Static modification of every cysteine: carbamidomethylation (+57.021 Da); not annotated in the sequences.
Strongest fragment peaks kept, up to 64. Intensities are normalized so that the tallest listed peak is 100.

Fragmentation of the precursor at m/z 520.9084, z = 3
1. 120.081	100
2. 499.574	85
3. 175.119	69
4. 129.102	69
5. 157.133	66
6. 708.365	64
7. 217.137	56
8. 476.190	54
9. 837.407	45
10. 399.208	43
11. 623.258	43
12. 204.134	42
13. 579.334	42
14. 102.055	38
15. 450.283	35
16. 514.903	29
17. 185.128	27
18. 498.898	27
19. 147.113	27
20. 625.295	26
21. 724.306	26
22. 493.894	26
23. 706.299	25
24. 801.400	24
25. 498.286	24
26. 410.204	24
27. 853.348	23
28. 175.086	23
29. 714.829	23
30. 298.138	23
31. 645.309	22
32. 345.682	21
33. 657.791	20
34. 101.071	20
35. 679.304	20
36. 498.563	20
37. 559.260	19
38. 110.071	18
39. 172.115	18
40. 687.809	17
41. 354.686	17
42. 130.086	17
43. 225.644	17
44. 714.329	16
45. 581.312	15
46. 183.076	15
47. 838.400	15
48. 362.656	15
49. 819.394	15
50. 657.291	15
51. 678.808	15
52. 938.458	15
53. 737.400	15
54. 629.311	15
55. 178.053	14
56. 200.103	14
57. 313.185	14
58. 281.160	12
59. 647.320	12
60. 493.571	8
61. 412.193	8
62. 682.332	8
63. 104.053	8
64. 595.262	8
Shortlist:
#1 RDM(ox)GFTEEEFKR 0.99
Precursor mass error: -0.3 ppm
Share of listed intensity explained: 47%
Bonds covered: 6 of 11
Protein match: Adenosine deaminase (ADA, P00813)
Protein positions: 313-324
Neutral mass: 1559.703 Da
Order not shown by the fragments: R1-G4, F10-K11
Labelled peaks:
m/z 102.055: immonium E
m/z 104.053: immonium M
m/z 120.081: immonium F
m/z 175.119: y1
m/z 225.644: y3(2+)
m/z 281.160: y4-H2O(2+)
m/z 345.682: y5-H2O(2+)
m/z 354.686: y5(2+)
m/z 362.656: b6(2+)
m/z 410.204: y6-H2O(2+)
m/z 412.193: b4-CH4SO
m/z 450.283: y3
m/z 476.190: b4
m/z 499.574: prec-CH4SO(3+)
m/z 514.903: prec-H2O(3+)
m/z 559.260: b5-CH4SO
m/z 595.262: a5
m/z 623.258: b5
m/z 706.299: b6-H2O
m/z 708.365: y5
m/z 724.306: b6
m/z 819.394: y6-H2O
m/z 837.407: y6
m/z 853.348: b7
m/z 938.458: y7

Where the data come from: The analysed material came from Homo sapiens. Experimental condition: clinical group: acute myeloid leukemia; method: Q Exactive LC-MS/MS. Enzyme used for proteolysis: trypsin. MS2 fragmentation method: HCD.